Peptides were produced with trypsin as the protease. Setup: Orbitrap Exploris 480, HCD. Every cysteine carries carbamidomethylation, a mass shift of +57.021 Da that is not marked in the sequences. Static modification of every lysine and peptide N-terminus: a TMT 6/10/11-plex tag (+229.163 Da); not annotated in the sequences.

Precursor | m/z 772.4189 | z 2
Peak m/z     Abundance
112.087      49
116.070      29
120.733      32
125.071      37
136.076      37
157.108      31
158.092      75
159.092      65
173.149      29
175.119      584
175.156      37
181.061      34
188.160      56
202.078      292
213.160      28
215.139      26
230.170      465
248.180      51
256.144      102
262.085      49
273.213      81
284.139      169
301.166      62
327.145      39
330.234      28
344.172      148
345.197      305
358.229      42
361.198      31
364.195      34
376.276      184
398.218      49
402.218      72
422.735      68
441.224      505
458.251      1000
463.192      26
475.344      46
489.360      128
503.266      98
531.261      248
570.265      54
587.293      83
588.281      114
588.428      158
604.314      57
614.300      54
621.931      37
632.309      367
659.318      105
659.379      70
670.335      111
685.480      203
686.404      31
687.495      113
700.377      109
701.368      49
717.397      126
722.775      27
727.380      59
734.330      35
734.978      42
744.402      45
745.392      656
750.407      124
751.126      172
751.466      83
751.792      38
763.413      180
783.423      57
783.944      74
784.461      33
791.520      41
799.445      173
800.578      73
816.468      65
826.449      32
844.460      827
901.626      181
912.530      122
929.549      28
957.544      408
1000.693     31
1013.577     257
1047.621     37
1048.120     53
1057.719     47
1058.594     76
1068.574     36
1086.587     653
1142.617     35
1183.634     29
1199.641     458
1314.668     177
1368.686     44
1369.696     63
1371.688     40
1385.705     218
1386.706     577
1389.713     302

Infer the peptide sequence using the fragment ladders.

The neutral mass calculated from the precursor m/z 772.4189 and charge 2+ is 1542.823 Da.

From a start of water plus a proton (19.018), the y ions read from the C-terminal end:
y1 175.119: +156.101 = R
y2 361.198: +186.079 = W
y3 458.251: +97.053 = P
y4 587.293: +129.042 = E
y5 700.377: +113.084 = L/I
y6 799.445: +99.068 = V
y7 912.530: +113.085 = L/I
y8 1013.577: +101.047 = T
y9 1142.617: +129.040 = E
y10 1199.641: +57.024 = G
Interval from the last y ion to the full peptide (MH+): 344.19 = D with the terminal +229.16

b ladder as read from the N-terminus, with a proton (1.007) as the base:
b1 345.197: +344.190 = D with the terminal +229.16
b2 402.218: +57.021 = G
b3 531.261: +129.043 = E
b4 632.309: +101.048 = T
b5 745.392: +113.083 = L/I
b6 844.460: +99.068 = V
b7 957.544: +113.084 = L/I
b8 1086.587: +129.043 = E
b9 1183.634: +97.047 = P
End of the b ladder to MH+ - H2O: 342.19 = a gap that could be R + W

With a calculated mass of 1542.824 Da, DGETIVIEPWR is the matched peptide. The masses do not tell L from I, so that choice is not read from the ladders.

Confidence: confident, 99%
Peaks accounted for:
ion	m/z
y1	175.12
y2	361.20
y3	458.25
y4	587.29
y5	700.38
y6	799.45
y7	912.53
y8	1013.58
y9	1142.62
y10	1199.64
b1	345.20
b2	402.22
b3	531.26
b4	632.31
b5	745.39
b6	844.46
b7	957.54
b8	1086.59
b9	1183.63
y1-H2O	157.11
y1-NH3	158.09
y2-NH3	344.17
y3-NH3	441.22
y4-NH3	570.27
b4-H2O	614.30
b5-H2O	727.38
b6-H2O	826.45
b8-H2O	1068.57
a3	503.27
a4	604.31
a5	717.40
a6	816.47
a7	929.55
a8	1058.59
precursor-H2O^2	763.41
IV internal	213.16
TI internal	215.14
PW-CO internal	256.14
PW internal	284.14
immonium R-NH3	112.09
immonium W	159.09
intact tag	230.17